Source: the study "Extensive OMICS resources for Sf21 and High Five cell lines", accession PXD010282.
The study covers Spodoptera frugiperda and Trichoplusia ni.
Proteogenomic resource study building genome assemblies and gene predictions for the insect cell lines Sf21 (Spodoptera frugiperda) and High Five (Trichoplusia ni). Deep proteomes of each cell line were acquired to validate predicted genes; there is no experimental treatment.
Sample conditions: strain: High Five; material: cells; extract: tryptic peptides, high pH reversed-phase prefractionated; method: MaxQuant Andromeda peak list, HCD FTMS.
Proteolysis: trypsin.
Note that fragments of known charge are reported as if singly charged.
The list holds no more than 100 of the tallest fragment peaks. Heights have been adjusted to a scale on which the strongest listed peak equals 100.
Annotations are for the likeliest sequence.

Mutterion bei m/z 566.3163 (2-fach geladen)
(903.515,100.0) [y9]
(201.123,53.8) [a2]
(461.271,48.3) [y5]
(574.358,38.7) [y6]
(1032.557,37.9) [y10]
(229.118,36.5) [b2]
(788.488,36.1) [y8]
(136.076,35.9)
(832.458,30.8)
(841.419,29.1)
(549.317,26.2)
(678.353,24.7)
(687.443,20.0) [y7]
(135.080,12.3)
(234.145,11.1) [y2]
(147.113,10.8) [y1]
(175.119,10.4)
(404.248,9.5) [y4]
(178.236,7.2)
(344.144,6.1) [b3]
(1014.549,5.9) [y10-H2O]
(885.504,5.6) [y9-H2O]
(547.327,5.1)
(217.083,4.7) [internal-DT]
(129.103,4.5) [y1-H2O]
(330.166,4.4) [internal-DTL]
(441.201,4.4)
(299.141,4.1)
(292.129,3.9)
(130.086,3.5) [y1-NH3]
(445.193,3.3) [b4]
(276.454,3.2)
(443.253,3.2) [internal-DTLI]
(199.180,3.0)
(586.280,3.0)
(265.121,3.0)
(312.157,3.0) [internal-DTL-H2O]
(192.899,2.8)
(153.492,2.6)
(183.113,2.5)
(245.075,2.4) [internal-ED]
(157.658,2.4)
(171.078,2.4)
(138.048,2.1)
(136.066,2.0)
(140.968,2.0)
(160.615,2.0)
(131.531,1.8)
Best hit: VEDTLIGGLSK [99%]
Modifications: none
Molecular formula: C49H86N12O18
Theoretical neutral mass: 1130.6183 Da
Error: -0.2 ppm
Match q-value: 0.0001
Source protein: Inositol-1-monophosphatase (LOC113492218, A0A7E5VAT8)
Stretches of unproven order: G8-L9